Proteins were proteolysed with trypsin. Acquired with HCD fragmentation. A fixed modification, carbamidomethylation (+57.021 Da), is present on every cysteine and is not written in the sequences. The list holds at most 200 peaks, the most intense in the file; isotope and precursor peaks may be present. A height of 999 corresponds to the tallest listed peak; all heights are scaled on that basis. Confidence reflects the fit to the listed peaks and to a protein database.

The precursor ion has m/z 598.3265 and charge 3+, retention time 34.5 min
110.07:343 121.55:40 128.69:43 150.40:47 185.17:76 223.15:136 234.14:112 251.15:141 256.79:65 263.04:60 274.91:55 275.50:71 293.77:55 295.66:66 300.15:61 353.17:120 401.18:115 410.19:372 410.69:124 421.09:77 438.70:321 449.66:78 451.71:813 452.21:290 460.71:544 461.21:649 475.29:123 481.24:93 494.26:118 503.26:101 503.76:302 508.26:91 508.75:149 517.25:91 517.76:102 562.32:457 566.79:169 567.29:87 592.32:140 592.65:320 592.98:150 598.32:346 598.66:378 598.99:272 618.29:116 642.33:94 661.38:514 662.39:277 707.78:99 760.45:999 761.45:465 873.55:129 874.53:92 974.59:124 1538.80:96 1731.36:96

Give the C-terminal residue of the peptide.
Lysine (K)

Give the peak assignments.
| m/z | ion |
|---|---|
| 234.14 | y2 |
| 475.29 | y4 |
| 562.32 | y5 |
| 661.38 | y6 |
| 760.45 | y7 |
| 873.55 | y8 |
| 974.59 | y9 |
| 251.15 | b2 |
| 481.24 | b4 |
| 618.29 | b5 |
| 353.17 | b6++ |
| 410.19 | b7++ |
| 460.71 | b8++ |
| 517.25 | b9++ |
| 566.79 | b10++ |
| 401.18 | b7-H2O++ |
| 451.71 | b8-H2O++ |
| 508.26 | b9-H2O++ |
| 508.75 | b9-NH3++ |
| 223.15 | a2 |
| 592.32 | prec-H2O+++ |
| 592.65 | prec-NH3+++ |
| 598.32 | prec+++ |
| 110.07 | imm. H |
| 410.69 | b7++ isotope |
| 452.21 | b8-H2O++ isotope |
| 517.76 | b9++ isotope |
| 567.29 | b10++ isotope |
| 592.98 | prec-NH3+++ isotope |
| 598.66 | prec+++ isotope |
| 598.99 | prec+++ 2nd isotope |
| 662.39 | y6 isotope |
| 761.45 | y7 isotope |

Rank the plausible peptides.
HLQ(+0.98)THSNTIVVSLQSK [very high, 98%]

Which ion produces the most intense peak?
You are looking at y7 at m/z 760.45, which corresponds to the last 7 residues (VVSLQSK), charge 1+.

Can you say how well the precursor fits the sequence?
Calculated m/z: 598.3232; error: +5.4 ppm.

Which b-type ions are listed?
b2, b4, b5, b6, b7, b8, b9 and b10.